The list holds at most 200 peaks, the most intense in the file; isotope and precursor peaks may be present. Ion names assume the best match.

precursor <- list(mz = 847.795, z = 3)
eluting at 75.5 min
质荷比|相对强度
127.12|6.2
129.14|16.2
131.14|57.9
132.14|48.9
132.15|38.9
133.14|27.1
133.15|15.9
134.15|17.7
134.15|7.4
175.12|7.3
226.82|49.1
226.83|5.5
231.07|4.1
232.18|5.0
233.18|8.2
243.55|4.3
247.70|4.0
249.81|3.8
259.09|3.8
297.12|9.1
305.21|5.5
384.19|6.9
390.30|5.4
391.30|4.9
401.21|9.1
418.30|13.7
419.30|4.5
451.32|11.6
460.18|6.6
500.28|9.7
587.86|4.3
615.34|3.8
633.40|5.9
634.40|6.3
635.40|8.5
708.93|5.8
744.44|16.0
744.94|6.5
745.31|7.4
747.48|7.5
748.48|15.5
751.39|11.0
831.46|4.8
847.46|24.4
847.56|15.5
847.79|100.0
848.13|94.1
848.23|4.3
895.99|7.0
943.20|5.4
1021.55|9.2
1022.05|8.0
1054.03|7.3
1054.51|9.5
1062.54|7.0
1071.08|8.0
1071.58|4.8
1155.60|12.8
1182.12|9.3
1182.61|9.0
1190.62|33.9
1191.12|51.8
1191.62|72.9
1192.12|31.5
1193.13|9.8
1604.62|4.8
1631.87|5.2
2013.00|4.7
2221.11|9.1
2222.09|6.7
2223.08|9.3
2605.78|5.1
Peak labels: 127.12 reporter, 129.14 reporter, 131.14 reporter, 132.14 reporter, 132.15 reporter, 133.14 reporter, 133.15 reporter, 134.15 reporter, 134.15 reporter, 175.12 y1, 305.21 tag ion, 384.19 y3-NH3, 390.30 a1, 401.21 y3, 418.30 b1, 419.30 b1 isotope, 500.28 y4, 587.86 y7++, 708.93 y9++, 744.44 y10++, 744.94 y10++ isotope, 751.39 b3, 847.79 precursor+++, 848.13 precursor+++ isotope, 895.99 y13++, 1021.55 b12++, 1022.05 b12++ isotope, 1054.03 y15-NH3++, 1054.51 b6, 1062.54 y15++, 1071.08 b13++, 1071.58 b13++ isotope
Proposed peptides:
- (+304.21)-IW(+31.99)DSTDALELK(+304.21)EVPER	fairly high, 90%
Modifications: a TMTpro tag on the N-terminus, dioxidation on W2 and a TMTpro tag on K11
Monoisotopic mass: 2540.3619 Da
Intensity explained: 54%
Backbone bonds with an ion: 8 of 15
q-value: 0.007

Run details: The digest was prepared with trypsin. Tandem mass spectra were obtained on Orbitrap Fusion Lumos.